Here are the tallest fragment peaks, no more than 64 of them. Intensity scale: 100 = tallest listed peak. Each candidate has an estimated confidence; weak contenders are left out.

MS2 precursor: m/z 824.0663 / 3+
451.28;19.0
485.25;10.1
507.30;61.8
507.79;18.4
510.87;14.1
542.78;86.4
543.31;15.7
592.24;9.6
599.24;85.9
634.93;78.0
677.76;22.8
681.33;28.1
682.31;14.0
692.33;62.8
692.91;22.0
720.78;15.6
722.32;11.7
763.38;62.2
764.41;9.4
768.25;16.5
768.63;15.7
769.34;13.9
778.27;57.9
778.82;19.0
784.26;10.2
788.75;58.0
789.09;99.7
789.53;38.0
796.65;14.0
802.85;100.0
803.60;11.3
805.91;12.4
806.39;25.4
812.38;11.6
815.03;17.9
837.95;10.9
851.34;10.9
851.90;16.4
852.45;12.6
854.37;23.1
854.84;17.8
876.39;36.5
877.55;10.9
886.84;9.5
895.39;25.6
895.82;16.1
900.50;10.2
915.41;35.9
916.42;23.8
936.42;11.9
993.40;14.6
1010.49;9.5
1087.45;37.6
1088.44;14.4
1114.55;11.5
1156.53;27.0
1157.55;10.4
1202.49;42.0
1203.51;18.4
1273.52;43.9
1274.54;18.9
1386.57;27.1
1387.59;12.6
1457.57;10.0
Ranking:
* [+304.2071]-VEDDLHALADGDFSPVYM[+15.9949]R	99%
Elemental formula: C102[13C]7H165N25[15N]2O36S
Calculated mass: 2469.1807 Da
Intensity explained: 57%
Bonds covered: 11 of 18
Protein match: UDP-glucose 4-epimerase (KY5_0153c, A0A291Q0G1)
Location: 147-165
Measured neutral mass: 2469.177 Da
Stretches of unproven order: V1-D4, G11-D12, P15-V16, Y17-R19
Identified fragments:
451.28;19.0 n/a
485.25;10.1 y3
507.30;61.8 b6++
507.79;18.4 n/a
510.87;14.1 n/a
542.78;86.4 b7++
543.31;15.7 n/a
592.24;9.6 n/a
599.24;85.9 b8++
634.93;78.0 b9++
677.76;22.8 n/a
681.33;28.1 y5
682.31;14.0 y5 iso1
692.33;62.8 b10++
692.91;22.0 n/a
720.78;15.6 n/a
722.32;11.7 n/a
763.38;62.2 b4
764.41;9.4 b4 iso1
768.25;16.5 y6
768.63;15.7 n/a
769.34;13.9 n/a
778.27;57.9 b12++
778.82;19.0 n/a
784.26;10.2 n/a
788.75;58.0 n/a
789.09;99.7 n/a
789.53;38.0 n/a
796.65;14.0 n/a
802.85;100.0 n/a
803.60;11.3 n/a
805.91;12.4 n/a
806.39;25.4 n/a
812.38;11.6 n/a
815.03;17.9 n/a
837.95;10.9 n/a
851.34;10.9 n/a
851.90;16.4 b13++
852.45;12.6 n/a
854.37;23.1 y15++
854.84;17.8 n/a
876.39;36.5 b5
877.55;10.9 b5 iso1
886.84;9.5 n/a
895.39;25.6 b14++
895.82;16.1 n/a
900.50;10.2 n/a
915.41;35.9 y7
916.42;23.8 y7 iso1
936.42;11.9 n/a
993.40;14.6 b16++
1010.49;9.5 n/a
1087.45;37.6 y9
1088.44;14.4 y9 iso1
1114.55;11.5 n/a
1156.53;27.0 n/a
1157.55;10.4 n/a
1202.49;42.0 y10
1203.51;18.4 y10 iso1
1273.52;43.9 y11
1274.54;18.9 y11 iso1
1386.57;27.1 y12
1387.59;12.6 y12 iso1
1457.57;10.0 y13

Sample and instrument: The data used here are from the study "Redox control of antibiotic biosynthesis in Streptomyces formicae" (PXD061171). The sample under study is from Streptomyces formicae. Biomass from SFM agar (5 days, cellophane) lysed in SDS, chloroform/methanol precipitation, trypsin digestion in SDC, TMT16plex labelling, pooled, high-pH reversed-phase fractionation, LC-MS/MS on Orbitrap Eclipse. Sample details: material: whole-cell biomass; medium: SFM agar; time: 5 days growth. The digesting enzyme was trypsin. Recorded with CID fragmentation (instrument: Orbitrap Eclipse). Fragment masses are of low resolution, good to about 0.5 m/z.